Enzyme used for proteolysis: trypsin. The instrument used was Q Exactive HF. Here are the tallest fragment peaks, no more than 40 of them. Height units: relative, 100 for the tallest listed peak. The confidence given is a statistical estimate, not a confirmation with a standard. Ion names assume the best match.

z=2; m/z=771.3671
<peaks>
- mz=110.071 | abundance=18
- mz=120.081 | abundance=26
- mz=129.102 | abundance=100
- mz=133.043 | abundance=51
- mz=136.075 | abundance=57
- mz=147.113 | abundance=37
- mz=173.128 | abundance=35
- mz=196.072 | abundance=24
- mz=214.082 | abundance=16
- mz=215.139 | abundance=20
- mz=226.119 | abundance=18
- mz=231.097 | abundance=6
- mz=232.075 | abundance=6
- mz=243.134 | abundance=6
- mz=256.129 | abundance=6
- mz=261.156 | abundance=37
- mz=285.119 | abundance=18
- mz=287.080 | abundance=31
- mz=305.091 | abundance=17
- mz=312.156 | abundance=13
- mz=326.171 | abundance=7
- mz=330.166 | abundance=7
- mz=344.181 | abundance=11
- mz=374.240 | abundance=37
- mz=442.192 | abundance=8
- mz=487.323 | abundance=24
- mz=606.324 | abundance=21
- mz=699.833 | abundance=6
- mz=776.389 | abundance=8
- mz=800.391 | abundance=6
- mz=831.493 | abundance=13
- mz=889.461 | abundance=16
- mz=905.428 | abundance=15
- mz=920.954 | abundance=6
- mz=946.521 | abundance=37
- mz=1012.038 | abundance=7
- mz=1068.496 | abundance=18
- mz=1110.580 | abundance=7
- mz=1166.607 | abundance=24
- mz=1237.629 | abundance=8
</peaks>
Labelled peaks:
147.113,y1 +K
261.156,y2 +N
374.240,y3 +I
487.323,y4 +L
831.493,y8
946.521,y9 +N[Deamidated]
1166.607,y11 +GY
305.091,b3 +GSC[Carbamidomethyl]
129.102,y1-H2O
287.080,b3-H2O
133.043,C(cam) immonium
136.075,Y immonium
Leading candidate: GSC[Carbamidomethyl]AGYN[Deamidated]GSTVLINK
Assignment confidence: 0.50
Other possibilities: GSC[Carbamidomethyl]AGYN[Deamidated]GSTVIINK 0.50
These differ only by I and L, which have the same mass.